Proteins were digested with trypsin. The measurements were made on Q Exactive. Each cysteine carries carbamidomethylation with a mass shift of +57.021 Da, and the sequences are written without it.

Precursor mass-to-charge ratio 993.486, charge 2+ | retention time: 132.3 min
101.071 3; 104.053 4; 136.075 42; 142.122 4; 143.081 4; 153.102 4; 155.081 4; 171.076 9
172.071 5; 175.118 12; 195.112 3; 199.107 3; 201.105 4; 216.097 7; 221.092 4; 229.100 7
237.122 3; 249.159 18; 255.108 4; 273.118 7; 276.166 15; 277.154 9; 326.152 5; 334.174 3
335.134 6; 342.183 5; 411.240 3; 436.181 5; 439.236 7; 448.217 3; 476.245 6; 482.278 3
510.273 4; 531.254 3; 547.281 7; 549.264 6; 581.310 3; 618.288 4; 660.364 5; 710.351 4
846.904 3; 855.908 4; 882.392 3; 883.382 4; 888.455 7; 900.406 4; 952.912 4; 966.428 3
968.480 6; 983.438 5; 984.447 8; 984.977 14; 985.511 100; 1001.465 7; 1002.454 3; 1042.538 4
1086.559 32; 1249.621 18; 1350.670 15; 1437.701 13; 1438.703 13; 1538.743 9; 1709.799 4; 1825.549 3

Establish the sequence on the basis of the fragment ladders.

The precursor at m/z 993.486 with charge 2+ has a neutral mass of 1984.957 Da.

y ladder from the C-terminus, baseline water + proton = 19.018:
y1 175.118: +156.100 = R
y2 276.166: +101.048 = T
y4 476.245: +200.079 = maybe A + E; order not shown
y5 547.281: +71.036 = A
y6 660.364: +113.083 = L/I
y8 888.455: +228.091 = maybe M + P, or N + N; order not shown
y9 985.511: +97.056 = P
y10 1086.559: +101.048 = T
y11 1249.621: +163.062 = Y
y12 1350.670: +101.049 = T
y13 1437.701: +87.031 = S
y14 1538.743: +101.042 = T
y16 1709.799: +171.056 = maybe G + N; order not shown
Spacing between the final y ion and MH+: 276.17 = maybe L/I + Y; order not shown

Here is the b series, read from the N-terminus and starting from a proton (1.007):
b2 277.154: +276.147 = maybe L/I + Y; order not shown
b3 334.174: +57.020 = G
b4 448.217: +114.043 = N
b5 549.264: +101.047 = T
b(n) 900.406: +351.142 = an unread stretch

Partial sequence: <gap 276.147>GNTSTYTP<gap 228.091>LA<gap 200.079>TR. L stands for leucine or isoleucine, which have the same mass.

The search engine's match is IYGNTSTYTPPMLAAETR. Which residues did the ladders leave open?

276.147 Da is IY, whose residues add up to 276.147.
228.091 Da is PM, whose residues add up to 228.093.
200.079 Da is AE, whose residues add up to 200.080.
Total: 1984.956 Da calculated, 1984.957 Da from the precursor.

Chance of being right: 0.99
Marked peaks:
mz,ion
985.511,y9
136.075,immonium Y
1086.559,y10
1249.621,y11
249.159,a2
276.166,y2
1350.670,y12
984.977,precursor-NH3 2+
1438.703,y13 13C
1437.701,y13
175.118,y1
1538.743,y14
277.154,b2
229.100,int(PM)
273.118,int(GNT)
888.455,y8
547.281,y5
216.097,int(NT)
439.236,int(PPML)
476.245,y4
968.480,y9-NH3
549.264,b5
335.134,int(YGN)
342.183,int(PML)
983.438,b9-H2O
326.152,int(PPM)
436.181,int(YGNT)
660.364,y6
172.071,int(GN)
201.105,int(PM-CO)
1709.799,y16
255.108,int(GNT-H2O)
618.288,b6-H2O
710.351,y13-H2O 2+
104.053,immonium M
143.081,int(AA)
221.092,int(YG)
510.273,int(PPMLA)
883.382,b8-NH3
900.406,b8
448.217,b4
199.107,int(TP)
195.112,int(PP)
334.174,b3
581.310,int(PPMLAA)
531.254,b5-H2O
846.904,y16-NH3 2+
882.392,b8-H2O